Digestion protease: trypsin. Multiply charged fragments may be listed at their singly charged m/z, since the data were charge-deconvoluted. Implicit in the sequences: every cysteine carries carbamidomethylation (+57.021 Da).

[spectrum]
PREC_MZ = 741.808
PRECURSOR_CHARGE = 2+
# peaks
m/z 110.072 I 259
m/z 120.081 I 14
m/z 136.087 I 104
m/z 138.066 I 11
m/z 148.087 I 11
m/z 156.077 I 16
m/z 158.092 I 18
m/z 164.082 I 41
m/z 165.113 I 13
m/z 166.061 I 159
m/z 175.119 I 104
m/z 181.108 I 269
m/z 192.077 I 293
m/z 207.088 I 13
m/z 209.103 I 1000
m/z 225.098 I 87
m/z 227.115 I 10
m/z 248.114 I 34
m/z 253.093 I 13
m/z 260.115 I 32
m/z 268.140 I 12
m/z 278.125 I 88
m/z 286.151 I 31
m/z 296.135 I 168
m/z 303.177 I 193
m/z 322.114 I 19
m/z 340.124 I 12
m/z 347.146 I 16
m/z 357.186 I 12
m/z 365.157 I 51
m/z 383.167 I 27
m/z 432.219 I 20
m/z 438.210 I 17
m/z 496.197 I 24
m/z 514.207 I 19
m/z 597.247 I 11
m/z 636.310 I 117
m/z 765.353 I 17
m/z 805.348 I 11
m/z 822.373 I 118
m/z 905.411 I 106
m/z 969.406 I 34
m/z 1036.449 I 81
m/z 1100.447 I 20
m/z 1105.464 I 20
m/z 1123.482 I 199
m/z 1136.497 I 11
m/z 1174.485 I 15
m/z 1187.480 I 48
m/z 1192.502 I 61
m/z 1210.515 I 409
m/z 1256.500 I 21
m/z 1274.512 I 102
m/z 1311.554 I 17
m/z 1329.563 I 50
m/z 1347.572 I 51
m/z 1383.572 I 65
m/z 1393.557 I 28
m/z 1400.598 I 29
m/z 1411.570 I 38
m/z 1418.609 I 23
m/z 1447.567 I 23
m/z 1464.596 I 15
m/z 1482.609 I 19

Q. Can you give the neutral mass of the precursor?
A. 1481.601 Da [(m/z − 1.00728) × 2].

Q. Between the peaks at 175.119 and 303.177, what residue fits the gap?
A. Difference 128.058, in line with glutamine (Q) (residue mass 128.059).

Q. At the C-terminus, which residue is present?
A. Arginine (R)

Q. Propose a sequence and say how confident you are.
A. AHSSMM[+15.9949]GEGFEQR
Confidence: 0.99

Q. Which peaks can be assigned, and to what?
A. 209.103 -> b2; 1210.515 -> y11-CH4SO; 181.108 -> a2; 110.072 -> H immonium; 1123.482 -> y10-CH4SO; 303.177 -> y2; 296.135 -> b3; 822.373 -> y7; 636.310 -> y5; 905.411 -> y8-CH4SO; 175.119 -> y1; 1274.512 -> y11; 278.125 -> b3-H2O; 225.098 -> internal-HS; 1036.449 -> y9-CH4SO; 1347.572 -> y12-CH4SO; 365.157 -> b4-H2O; 1187.480 -> y10; 1411.570 -> y12; 969.406 -> y8; 286.151 -> y2-NH3; 1393.557 -> y12-H2O; 383.167 -> b4; 496.197 -> b5-H2O; 1256.500 -> y11-H2O; 432.219 -> y3; 1100.447 -> y9; 514.207 -> b5; 1482.609 -> p; 158.092 -> y1-NH3; 765.353 -> y6; 120.081 -> F immonium; 207.088 -> internal-HS-H2O; 268.140 -> a3; 805.348 -> y7-NH3; 597.247 -> b6-CH4SO

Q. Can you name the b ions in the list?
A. b2, b3, b4 and b5.

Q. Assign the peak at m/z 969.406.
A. The annotation at m/z 969.406 is y8, which stands for the last 8 residues (MGEGFEQR), charge 1+.

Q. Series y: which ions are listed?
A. y1, y2, y3, y5, y6, y7, y8, y9, y10, y11 and y12.